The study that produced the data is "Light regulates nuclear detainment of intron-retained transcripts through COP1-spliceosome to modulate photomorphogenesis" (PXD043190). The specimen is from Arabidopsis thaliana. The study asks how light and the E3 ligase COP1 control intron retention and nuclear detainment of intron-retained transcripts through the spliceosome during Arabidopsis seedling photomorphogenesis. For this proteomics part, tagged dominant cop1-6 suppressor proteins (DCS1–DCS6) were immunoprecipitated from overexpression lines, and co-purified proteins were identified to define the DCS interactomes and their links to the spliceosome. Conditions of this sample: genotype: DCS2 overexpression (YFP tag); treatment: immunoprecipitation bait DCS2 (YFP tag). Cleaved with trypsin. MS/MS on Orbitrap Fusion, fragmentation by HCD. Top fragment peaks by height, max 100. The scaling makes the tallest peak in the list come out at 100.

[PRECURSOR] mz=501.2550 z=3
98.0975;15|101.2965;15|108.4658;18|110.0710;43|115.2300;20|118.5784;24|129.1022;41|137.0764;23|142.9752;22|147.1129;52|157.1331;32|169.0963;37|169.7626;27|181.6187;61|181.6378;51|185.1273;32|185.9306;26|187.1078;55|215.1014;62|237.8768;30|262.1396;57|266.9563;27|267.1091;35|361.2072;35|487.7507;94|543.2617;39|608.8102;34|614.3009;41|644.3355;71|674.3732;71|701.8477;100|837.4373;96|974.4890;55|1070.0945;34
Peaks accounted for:
110.0710  Imm-H
129.1022  y1-18
147.1129  y1
157.1331  internal AI-28
185.1273  internal AI
187.1078  a2
215.1014  b2
262.1396  y2
267.1091  internal EH
361.2072  y3
487.7507  y8^2
543.2617  y9-18^2
608.8102  y10^2
644.3355  y11^2
674.3732  y6
701.8477  y12^2
837.4373  y7
974.4890  y8
Suggested sequence: VDAIEHYIAEVDK, probability 99%
Precursor mass error: -1.9 ppm; Cleavages seen: 9 of 12; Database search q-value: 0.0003; Precursor neutral mass: 1500.743 Da